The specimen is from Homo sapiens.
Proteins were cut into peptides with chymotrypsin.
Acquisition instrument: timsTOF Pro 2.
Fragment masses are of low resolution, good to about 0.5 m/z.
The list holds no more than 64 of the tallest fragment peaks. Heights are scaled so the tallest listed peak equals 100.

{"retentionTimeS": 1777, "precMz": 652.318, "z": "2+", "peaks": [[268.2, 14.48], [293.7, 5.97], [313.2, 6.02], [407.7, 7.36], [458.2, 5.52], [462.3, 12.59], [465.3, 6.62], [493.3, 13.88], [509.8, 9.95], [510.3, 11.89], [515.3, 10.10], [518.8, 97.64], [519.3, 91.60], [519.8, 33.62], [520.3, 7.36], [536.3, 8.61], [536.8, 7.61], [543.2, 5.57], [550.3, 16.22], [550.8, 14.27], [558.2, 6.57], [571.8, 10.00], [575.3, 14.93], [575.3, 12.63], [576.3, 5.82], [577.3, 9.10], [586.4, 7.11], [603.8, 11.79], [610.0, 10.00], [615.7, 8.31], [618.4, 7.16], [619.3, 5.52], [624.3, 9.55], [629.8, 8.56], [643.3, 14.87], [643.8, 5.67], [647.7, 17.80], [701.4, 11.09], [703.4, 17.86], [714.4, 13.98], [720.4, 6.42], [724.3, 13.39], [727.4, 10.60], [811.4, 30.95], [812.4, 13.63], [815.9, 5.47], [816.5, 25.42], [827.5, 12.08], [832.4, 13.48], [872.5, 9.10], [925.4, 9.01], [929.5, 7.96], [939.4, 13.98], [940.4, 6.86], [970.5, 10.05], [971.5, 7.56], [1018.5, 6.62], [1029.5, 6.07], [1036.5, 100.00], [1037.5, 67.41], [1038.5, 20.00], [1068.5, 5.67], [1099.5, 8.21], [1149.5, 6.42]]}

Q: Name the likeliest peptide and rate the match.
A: {"GPLPQSFDKEW": "very strong"}

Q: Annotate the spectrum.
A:
268.2: b3
462.3: y3
465.3: a5
493.3: b5
518.8: y8++
550.3: b10++
575.3: y9++
577.3: y4
643.3: precursor-H2O++
724.3: y5
727.4: b7
811.4: y6
812.4: y6 isotope
939.4: y7
940.4: y7 isotope
970.5: b9
971.5: b9 isotope
1018.5: y8-H2O
1036.5: y8
1037.5: y8 isotope
1099.5: b10
1149.5: y9

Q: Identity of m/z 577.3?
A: The peak at m/z 577.3 is the ion y4, which here means the last 4 residues (DKEW), charge 1+.